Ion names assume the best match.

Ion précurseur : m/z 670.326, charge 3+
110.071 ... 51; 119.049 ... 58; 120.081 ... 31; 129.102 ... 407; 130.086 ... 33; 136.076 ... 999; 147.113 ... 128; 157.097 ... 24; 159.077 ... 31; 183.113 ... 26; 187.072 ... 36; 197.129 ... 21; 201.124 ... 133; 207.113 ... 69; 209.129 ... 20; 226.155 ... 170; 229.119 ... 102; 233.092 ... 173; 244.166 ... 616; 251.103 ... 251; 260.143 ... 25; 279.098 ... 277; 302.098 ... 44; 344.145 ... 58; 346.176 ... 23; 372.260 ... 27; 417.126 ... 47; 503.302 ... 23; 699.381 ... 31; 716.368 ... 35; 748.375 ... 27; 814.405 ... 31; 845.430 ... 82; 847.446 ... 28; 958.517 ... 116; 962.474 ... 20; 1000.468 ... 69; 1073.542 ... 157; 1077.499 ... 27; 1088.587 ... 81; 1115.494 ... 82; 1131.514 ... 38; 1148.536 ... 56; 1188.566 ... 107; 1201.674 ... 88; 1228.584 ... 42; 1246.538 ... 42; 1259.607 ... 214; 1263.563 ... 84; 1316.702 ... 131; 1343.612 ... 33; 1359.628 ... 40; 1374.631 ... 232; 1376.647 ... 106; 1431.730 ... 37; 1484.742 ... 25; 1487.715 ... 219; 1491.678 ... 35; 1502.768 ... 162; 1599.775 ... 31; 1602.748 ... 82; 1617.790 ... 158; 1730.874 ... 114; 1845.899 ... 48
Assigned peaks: {"y1 +K": 147.113, "y2 +P": 244.166, "y3 +K": 372.260, "y4 +M": 503.302, "y9": 1088.587, "y10 +I": 1201.674, "y11 +D": 1316.702, "y12 +D": 1431.730, "y12++": 716.368, "y13 +A": 1502.768, "y14 +D": 1617.790, "y15 +L": 1730.874, "y16 +D": 1845.899, "b2 +YD": 279.098, "y1-H2O": 129.102, "y1-NH3": 130.086, "y2-H2O": 226.155, "y13-H2O": 1484.742, "y14-H2O": 1599.775, "b12-H2O": 1359.628, "a2": 251.103, "int. DA-CO": 159.077, "int. DA": 187.072, "int. DL-CO": 201.124, "int. DL": 229.119, "int. MK": 260.143, "int. DAD": 302.098, "int. DLD": 344.145, "int. DADD": 417.126, "immonium Y": 136.076}
Hits:
1. YDLDADDINSRVEMKPK - 99%
Modified residues: none
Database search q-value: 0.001
Source protein: Aquaporin-1 (AQP1, P29972)
Neutral mass: 2007.956 Da

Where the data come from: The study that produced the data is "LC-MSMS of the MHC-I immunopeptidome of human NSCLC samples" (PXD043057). Sample from Homo sapiens. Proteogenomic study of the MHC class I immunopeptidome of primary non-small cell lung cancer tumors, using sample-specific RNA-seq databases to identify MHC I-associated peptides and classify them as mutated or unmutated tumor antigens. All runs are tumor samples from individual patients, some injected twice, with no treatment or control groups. Recorded for this sample: material: lung tumor tissue; clinical group: non-small cell lung carcinoma; extract: MHC class I immunoprecipitation (W6/32), eluted peptides. Sample preparation did not include digestion with a protease. Acquired on orbitrap.